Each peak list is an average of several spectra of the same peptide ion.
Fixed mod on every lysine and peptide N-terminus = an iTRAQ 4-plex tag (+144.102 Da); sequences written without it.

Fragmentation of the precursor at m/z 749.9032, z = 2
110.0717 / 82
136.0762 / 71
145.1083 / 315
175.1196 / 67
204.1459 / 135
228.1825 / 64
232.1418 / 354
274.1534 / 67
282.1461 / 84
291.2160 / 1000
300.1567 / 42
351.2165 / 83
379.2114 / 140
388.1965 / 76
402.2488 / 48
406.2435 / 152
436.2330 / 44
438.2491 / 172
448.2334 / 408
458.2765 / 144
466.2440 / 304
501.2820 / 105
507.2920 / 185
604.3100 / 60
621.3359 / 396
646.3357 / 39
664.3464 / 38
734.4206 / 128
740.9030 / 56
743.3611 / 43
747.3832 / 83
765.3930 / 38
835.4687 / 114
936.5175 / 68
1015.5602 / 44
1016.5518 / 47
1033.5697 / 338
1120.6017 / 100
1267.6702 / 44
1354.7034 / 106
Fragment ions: 291.22 [y1], 448.23 [b3-H2O], 621.34 [y4], 232.14 [b1], 1033.57 [y8], 145.11 [intact tag], 466.24 [b3], 507.29 [y3], 438.25 [a3], 406.24 [y2], 379.21 [b2], 204.15 [a1], 734.42 [y5], 835.47 [y6], 1120.60 [y9], 282.15 [internal PTT-H2O], 747.38 [b6-H2O], 351.22 [a2], 936.52 [y7], 604.31 [y4-NH3], 740.90 [p-H2O++], 1016.55 [y8-NH3], 1015.56 [y8-H2O], 1267.67 [y10], 300.16 [internal PTT], 646.34 [b5-H2O], 664.35 [b5], 765.39 [b6]
Proposed sequence: SFSPTTINTDK
Confidence: very high
Mods: only the fixed ones | Calculated monoisotopic mass: 1497.7919 Da | Order not shown by the fragments: none

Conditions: organism=Plasmodium falciparum. Peptides were fragmented with HCD.